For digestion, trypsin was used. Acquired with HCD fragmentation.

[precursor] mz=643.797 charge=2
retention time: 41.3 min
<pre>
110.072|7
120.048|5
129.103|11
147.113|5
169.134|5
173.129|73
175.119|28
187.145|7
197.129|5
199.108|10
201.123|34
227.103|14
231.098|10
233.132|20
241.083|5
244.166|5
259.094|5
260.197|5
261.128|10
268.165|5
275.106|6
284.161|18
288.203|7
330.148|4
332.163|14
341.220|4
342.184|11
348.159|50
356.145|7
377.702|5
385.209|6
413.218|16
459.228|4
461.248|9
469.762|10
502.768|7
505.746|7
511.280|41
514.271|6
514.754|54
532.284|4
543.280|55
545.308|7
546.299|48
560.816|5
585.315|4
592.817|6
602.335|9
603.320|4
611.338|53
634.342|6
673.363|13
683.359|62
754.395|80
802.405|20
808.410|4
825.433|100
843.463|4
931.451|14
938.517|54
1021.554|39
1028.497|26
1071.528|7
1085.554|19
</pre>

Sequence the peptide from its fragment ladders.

The precursor's neutral mass is 1285.579 Da, given m/z 643.797 and charge 2+.

y-ion series, C-terminus onward, starting at 19.018 (water plus a proton):
y1 175.119: +156.101 = R
y2 288.203: +113.084 = L/I
y4 545.308: +257.105 = maybe A + W, or E + Q; order not shown
y5 673.363: +128.055 = Q
y6 802.405: +129.042 = E
y7 931.451: +129.046 = E
y8 1028.497: +97.046 = P
Gap from the last y ion to MH+: 258.09 = a mass that would fit E + E

From a start of one proton (1.007), the b ions read from the N-terminal end:
b2 259.094: +258.087 = a mass that would fit E + E
b3 356.145: +97.051 = P

That gives [258.087 Da]PEEQ[257.105 Da]LR; these steps do not settle the rest. Leu and Ile weigh the same, so both are written L.

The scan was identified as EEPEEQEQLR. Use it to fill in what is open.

- EE: calculated 258.085, observed 258.087
- EQ: calculated 257.101, observed 257.105
Calculated mass 1285.579 Da; observed 1285.579 Da.

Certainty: secure
Identified fragments: y1 (175.119); y2 (288.203); y4 (545.308); y5 (673.363); y6 (802.405); y7 (931.451); y8 (1028.497); y8^2 (514.754); b2 (259.094); b3 (356.145); y8-18^2 (505.746); b2-18 (241.083); a2 (231.098)